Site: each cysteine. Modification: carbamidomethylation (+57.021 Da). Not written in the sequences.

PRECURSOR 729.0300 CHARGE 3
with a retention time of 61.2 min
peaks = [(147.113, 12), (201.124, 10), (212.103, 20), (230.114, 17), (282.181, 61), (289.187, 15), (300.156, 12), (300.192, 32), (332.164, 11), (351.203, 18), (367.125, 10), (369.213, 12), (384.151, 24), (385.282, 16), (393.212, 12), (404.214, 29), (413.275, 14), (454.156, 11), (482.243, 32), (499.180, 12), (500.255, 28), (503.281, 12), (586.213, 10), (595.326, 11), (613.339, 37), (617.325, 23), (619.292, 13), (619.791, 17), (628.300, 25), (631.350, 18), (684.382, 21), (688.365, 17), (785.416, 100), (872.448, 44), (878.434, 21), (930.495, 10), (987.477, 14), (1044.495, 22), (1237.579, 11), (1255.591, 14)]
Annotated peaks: 147.113 is y(1) | 289.187 is y(3) | 404.214 is y(4) | 503.281 is y(5) | 617.325 is y(6) | 688.365 is y(7) | 785.416 is y(8) | 393.212 is y(8)^2+ | 872.448 is y(9) | 987.477 is y(10) | 1044.495 is y(11) | 1255.591 is y(13) | 628.300 is y(13)^2+ | 201.124 is b(2) | 300.192 is b(3) | 413.275 is b(4) | 631.350 is b(6) | 930.495 is b(9) | 1237.579 is y(13)-H2O | 619.292 is y(13)-H2O^2+ | 619.791 is y(13)-NH3^2+ | 282.181 is b(3)-H2O | 613.339 is b(6)-H2O | 385.282 is a(4) | 212.103 is internal PN | 300.156 is internal LAD | 332.164 is internal ISM | 384.151 is internal DPNG
Top candidate: ISVISMLADPNGDSPANVDAAK (prob. 99%)
Calculated monoisotopic mass: 2184.0732 Da
Precursor mass error: -2.3 ppm
Organism: Homo sapiens
Residues the ladder does not order: I1-S2, S5-M6, L7-D9, P10-N11

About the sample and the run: The sample was taken from Homo sapiens. The method of fragmentation was HCD.